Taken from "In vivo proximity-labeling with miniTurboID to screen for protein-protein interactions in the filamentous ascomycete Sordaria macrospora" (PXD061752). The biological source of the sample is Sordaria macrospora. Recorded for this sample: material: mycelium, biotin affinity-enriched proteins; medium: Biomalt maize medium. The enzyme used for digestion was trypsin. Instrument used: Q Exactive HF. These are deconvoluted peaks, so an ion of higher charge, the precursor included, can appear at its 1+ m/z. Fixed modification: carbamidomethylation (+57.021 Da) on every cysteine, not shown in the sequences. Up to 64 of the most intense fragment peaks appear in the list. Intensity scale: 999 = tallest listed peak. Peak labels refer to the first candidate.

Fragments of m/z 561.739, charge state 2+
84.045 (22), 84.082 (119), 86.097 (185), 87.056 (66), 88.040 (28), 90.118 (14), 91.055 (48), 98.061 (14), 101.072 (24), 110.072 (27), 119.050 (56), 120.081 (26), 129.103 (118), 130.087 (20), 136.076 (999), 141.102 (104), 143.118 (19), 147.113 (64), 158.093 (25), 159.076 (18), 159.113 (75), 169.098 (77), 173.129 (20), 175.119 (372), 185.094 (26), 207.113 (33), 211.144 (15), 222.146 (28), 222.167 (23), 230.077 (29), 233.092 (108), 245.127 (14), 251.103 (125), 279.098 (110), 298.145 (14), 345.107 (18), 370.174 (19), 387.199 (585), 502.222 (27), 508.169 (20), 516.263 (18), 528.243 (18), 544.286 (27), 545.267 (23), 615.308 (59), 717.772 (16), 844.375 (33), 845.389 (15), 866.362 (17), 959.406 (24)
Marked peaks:
* 175.119 = y1 +R
* 387.199 = y3 +PD
* 502.222 = y4 +D
* 615.308 = y5 +L
* 844.375 = y7 +ND
* 959.406 = y8 +D
* 279.098 = b2 +YD
* 508.169 = b4 +ND
* 158.093 = y1-NH3
* 370.174 = y3-NH3
* 251.103 = a2
* 230.077 = int. DN
* 345.107 = int. DND
* 86.097 = imm(L/I)
* 87.056 = imm(N)
* 88.040 = imm(D)
* 136.076 = imm(Y)
Top candidate: YDNDLDPDR
Match confidence: high
Also possible: none close
Chemical formula: C46H67N13O20; Monoisotopic mass: 1121.4625 Da; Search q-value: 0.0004; From protein: Peptidase S8/S53 domain-containing protein (SMACR_00009, A0A8S8ZDY1); Location: 713-721; Protein's organism: Sordaria macrospora; Neutral mass: 1121.463 Da